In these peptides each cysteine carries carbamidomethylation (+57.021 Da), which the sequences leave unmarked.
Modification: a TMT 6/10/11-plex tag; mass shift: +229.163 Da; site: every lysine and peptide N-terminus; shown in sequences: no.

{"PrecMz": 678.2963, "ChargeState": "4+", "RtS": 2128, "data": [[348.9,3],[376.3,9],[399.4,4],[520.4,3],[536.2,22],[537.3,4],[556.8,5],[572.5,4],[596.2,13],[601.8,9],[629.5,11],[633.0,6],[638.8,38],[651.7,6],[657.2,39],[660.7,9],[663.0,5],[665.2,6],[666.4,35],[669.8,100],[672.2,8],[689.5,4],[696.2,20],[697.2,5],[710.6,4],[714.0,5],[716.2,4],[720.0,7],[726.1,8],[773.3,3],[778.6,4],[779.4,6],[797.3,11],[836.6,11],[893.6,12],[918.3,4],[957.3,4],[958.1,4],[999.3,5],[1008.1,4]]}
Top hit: NVECGEGHFCHDNQTCCK 99%
Molecular formula: C103[13C]8H170N32[15N]2O37S4
Theoretical neutral mass: 2709.1558 Da
Error: +0.1 ppm
Intensity explained: 38%
Protein's organism: Mus musculus
Termini: one end was not made by the enzyme
Order not shown by the fragments: N1-E6, G7-H8, C10-D12
Annotation:
y1 376.3
y6++ 520.4
y2 536.2
y2 isotope 537.3
b8++ 556.8
b13+++ 596.2
b14+++ 638.8
b15+++ 672.2
y3 696.2
y3 isotope 697.2
y9++ 726.1
y4 797.3
b12++ 836.6
b13++ 893.6
b6 918.3
b15++ 1008.1

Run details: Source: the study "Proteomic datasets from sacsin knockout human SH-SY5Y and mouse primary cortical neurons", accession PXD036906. Origin (species): Mus musculus. The proteins had been digested by trypsin. Fragmentation method: CID. Low-resolution MS/MS; allow 0.5 m/z on fragment masses.